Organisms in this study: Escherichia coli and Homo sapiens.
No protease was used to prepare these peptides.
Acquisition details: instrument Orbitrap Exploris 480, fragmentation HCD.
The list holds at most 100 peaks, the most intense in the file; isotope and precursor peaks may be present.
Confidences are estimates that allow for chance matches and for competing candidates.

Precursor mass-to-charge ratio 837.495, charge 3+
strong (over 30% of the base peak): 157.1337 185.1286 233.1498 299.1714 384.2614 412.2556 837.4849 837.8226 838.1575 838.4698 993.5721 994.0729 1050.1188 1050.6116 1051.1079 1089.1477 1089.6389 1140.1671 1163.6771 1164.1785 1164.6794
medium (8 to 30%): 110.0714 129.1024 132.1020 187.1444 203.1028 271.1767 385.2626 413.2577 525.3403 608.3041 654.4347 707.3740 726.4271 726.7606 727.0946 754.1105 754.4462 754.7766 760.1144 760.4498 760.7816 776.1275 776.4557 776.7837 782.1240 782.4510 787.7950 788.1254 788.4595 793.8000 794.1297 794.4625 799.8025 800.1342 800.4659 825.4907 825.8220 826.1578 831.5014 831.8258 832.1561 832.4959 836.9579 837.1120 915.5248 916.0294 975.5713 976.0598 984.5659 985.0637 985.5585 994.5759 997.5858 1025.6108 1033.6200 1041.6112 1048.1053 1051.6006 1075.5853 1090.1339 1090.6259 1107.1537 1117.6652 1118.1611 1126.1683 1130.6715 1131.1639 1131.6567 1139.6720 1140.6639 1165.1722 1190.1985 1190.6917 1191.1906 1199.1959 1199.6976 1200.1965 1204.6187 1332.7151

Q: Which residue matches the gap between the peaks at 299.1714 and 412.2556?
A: Delta = 113.0842; match: leucine or isoleucine (L/I) (residue mass 113.0841).

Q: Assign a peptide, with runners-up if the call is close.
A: LAGGIIGVKGAKIKELRENTQTTI, 99%

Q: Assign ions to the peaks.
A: [(132.1020, "y1"), (157.1337, "a2"), (185.1286, "b2"), (203.1028, "internal TT"), (233.1498, "y2"), (271.1767, "a4"), (299.1714, "b4"), (384.2614, "a5"), (385.2626, "a5 M+1"), (412.2556, "b5"), (413.2577, "b5 M+1"), (525.3403, "b6"), (799.8025, "y23³⁺"), (800.1342, "y23³⁺ M+1"), (800.4659, "y23³⁺ M+2"), (831.8258, "precursor-NH3³⁺"), (832.1561, "precursor-NH3³⁺ M+1"), (832.4959, "precursor-NH3³⁺ M+2"), (915.5248, "y16²⁺"), (916.0294, "y16²⁺ M+1"), (984.5659, "y18-H2O²⁺"), (985.0637, "y18-NH3²⁺"), (985.5585, "y18-NH3²⁺ M+1"), (993.5721, "y18²⁺"), (994.0729, "y18²⁺ M+1"), (994.5759, "y18²⁺ M+2"), (1050.1188, "y19²⁺"), (1050.6116, "y19²⁺ M+1"), (1051.1079, "y19²⁺ M+2"), (1051.6006, "y19²⁺ M+3"), (1075.5853, "y9"), (1089.1477, "b21²⁺"), (1130.6715, "b22-H2O²⁺"), (1131.1639, "b22-H2O²⁺ M+1"), (1131.6567, "b22-H2O²⁺ M+2"), (1139.6720, "b22²⁺"), (1140.1671, "b22²⁺ M+1"), (1140.6639, "b22²⁺ M+2"), (1163.6771, "y22²⁺"), (1164.1785, "y22²⁺ M+1"), (1164.6794, "y22²⁺ M+2"), (1165.1722, "y22²⁺ M+3"), (1190.1985, "b23²⁺"), (1190.6917, "b23²⁺ M+1"), (1191.1906, "b23²⁺ M+2"), (1199.1959, "y23²⁺"), (1199.6976, "y23²⁺ M+1"), (1200.1965, "y23²⁺ M+2"), (1204.6187, "y10"), (1332.7151, "y11")]